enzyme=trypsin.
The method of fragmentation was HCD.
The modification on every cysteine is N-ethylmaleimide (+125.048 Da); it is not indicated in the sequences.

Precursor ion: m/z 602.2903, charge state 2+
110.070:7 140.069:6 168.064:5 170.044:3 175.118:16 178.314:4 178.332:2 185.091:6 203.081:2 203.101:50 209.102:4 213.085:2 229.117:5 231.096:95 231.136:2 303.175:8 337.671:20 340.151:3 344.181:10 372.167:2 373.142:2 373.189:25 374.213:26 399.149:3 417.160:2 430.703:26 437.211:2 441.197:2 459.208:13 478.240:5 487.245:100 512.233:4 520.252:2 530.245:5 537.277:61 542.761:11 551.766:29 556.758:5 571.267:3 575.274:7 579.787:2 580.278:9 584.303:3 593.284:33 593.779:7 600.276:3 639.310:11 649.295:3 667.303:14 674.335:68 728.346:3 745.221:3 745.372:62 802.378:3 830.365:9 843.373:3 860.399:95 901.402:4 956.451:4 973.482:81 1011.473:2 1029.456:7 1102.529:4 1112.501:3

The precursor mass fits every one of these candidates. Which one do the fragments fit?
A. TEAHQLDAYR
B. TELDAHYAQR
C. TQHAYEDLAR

B

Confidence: 0.99
What each peak is: imm. H (110.070); y1 (175.118); a2 (203.101); internal AH (209.102); b2-18 (213.085); internal LD (229.117); b2 (231.096); y2 (303.175); y5^2+ (337.671); b3 (344.181); internal AHY (372.167); y6^2+ (373.189); y3 (374.213); y7^2+ (430.703); internal LDAH (437.211); b4-18 (441.197); b4 (459.208); y8-18^2+ (478.240); y8^2+ (487.245); b5-18 (512.233); y4-17 (520.252); b5 (530.245); y4 (537.277); y9-18^2+ (542.761); y9^2+ (551.766); precursor-18^2+ (593.284); precursor-17^2+ (593.779); a6 (639.310); b6-18 (649.295); b6 (667.303); y5 (674.335); y6-17 (728.346); y6 (745.372); b7 (830.365); y7-17 (843.373); y7 (860.399); b8 (901.402); y8-17 (956.451); y8 (973.482); b9 (1029.456); y9 (1102.529)